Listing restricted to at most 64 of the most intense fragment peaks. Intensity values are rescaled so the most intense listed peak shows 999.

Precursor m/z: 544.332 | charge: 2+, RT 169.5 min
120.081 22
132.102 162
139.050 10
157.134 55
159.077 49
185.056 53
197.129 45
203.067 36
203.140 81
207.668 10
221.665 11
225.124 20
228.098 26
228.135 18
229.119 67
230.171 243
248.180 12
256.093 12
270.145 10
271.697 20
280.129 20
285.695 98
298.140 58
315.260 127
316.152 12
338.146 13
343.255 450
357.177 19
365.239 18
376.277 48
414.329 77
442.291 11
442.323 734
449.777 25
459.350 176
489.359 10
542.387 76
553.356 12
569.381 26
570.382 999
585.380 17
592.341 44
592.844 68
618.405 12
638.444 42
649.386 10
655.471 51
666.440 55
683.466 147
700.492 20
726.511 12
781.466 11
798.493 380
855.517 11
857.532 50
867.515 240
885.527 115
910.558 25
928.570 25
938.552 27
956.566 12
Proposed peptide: (+229.16)-LVQLDSAI
Estimated probability: 99%
Share of listed intensity explained: 82% | Source protein: Eukaryotic translation initiation factor 3 subunit A (EIF3A, Q14152) | Taxon: Homo sapiens | Neutral mass: 1086.649 Da | Specificity: one end was not made by the enzyme | Residues the ladder does not order: none
Peak labels: 132.102 y1, 159.077 internal-SA, 185.056 internal-DS-18, 203.067 internal-DS, 203.140 y2, 228.135 internal-VQ, 229.119 internal-LD, 230.171 intact tag, 298.140 internal-LDS-18, 315.260 a1, 316.152 internal-LDS, 343.255 b1, 357.177 internal-QLD, 414.329 a2, 442.323 b2, 542.387 a3, 553.356 b3-17, 570.382 b3, 655.471 a4, 666.440 b4-17, 683.466 b4, 781.466 b5-17, 798.493 b5, 857.532 a6, 867.515 b6-18, 885.527 b6, 928.570 a7, 938.552 b7-18, 956.566 b7

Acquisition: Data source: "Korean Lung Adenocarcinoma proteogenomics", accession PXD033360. Sample from Homo sapiens. Experimental condition: material: lung tissue; clinical group: never-smoker lung adenocarcinoma without EGFR or ALK alteration; extract: tryptic peptides, high-pH reversed-phase fraction, global proteome; fraction: 24. Digested with trypsin. Mass spectrometer: Q Exactive. Fragmentation method: HCD.